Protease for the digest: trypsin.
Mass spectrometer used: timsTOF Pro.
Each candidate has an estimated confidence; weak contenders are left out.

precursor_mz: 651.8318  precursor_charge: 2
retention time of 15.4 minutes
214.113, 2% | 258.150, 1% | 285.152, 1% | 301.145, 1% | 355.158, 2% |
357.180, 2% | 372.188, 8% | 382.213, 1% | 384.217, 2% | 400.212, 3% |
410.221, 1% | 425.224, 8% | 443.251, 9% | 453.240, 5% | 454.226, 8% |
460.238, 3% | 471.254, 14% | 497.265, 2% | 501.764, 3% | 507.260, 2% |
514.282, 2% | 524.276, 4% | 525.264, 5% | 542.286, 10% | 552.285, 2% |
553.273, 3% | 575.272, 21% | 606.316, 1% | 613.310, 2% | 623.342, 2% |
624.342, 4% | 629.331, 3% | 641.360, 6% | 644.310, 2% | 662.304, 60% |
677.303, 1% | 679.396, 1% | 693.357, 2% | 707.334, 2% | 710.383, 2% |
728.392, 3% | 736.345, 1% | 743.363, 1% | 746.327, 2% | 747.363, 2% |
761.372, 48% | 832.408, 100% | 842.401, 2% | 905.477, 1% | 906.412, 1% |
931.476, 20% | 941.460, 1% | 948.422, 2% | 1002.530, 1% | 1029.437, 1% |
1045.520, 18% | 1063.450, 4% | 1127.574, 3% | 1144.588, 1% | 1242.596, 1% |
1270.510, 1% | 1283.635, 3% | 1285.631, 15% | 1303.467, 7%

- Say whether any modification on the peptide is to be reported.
  No, there is none to report.

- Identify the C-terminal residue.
  R, that is, arginine.

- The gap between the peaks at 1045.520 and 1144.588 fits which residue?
  They sit 99.068 apart, and that matches valine (V) (residue mass 99.068).

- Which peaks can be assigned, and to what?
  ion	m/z
y5	575.272
y6	662.304
y7	761.372
y8	832.408
y9	931.476
y10	1045.520
y11	1144.588
b4	372.188
b5	471.254
b6	542.286
b7	641.360
b8	728.392
y7-H2O	743.363
y11-NH3	1127.574
b4-NH3	355.158
b5-H2O	453.240
b5-NH3	454.226
b6-H2O	524.276
b6-NH3	525.264
b7-H2O	623.342
b7-NH3	624.342
b8-H2O	710.383
internal NVA	285.152

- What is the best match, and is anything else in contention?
  ASVNVAVSPTSDR
Assignment confidence: near certain
Competing matches: none found